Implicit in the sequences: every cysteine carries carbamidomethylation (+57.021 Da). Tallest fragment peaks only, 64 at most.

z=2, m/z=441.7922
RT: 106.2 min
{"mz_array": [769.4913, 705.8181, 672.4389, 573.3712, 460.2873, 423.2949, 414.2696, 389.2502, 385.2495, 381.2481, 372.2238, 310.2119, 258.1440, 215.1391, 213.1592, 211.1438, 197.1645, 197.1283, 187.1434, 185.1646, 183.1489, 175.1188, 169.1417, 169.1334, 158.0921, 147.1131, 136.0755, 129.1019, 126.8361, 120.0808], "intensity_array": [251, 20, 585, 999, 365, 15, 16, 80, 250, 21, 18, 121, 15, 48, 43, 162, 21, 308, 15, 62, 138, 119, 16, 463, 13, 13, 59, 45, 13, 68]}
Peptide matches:
1. LPVIATLR [confident, 99%]
Modified residues: none | Precursor error: +0.0 ppm | Explained intensity: 93% | Cleavages seen: 6 of 7 | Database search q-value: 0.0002
Assigned peaks: 175.1188 -> y1, 389.2502 -> y3, 460.2873 -> y4, 573.3712 -> y5, 672.4389 -> y6, 769.4913 -> y7, 385.2495 -> y7++, 211.1438 -> b2, 310.2119 -> b3, 423.2949 -> b4, 158.0921 -> y1-NH3, 372.2238 -> y3-NH3, 183.1489 -> a2, 169.1334 -> int PV-CO, 185.1646 -> int VI-CO, 187.1434 -> int TL-CO, 197.1283 -> int PV, 213.1592 -> int VI, 215.1391 -> int TL, 381.2481 -> int PVIA

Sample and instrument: The biological material was derived from Nautilia sp. PV-1. The study examines how hydrostatic pressure affects protein expression in a piezophilic, thermophilic, chemolithoautotrophic deep-sea vent bacterium. Cells were grown in a high-pressure continuous culture at high pressure (20 MPa) and low pressure, and in low-pressure batch culture, and compared by label-free spectral-counting proteomics with two biological and two technical replicates. Conditions of this sample: strain: PV-1; material: cells; genome: NZ_CP026530. Proteolysis was carried out with trypsin. Acquired on Q Exactive HF.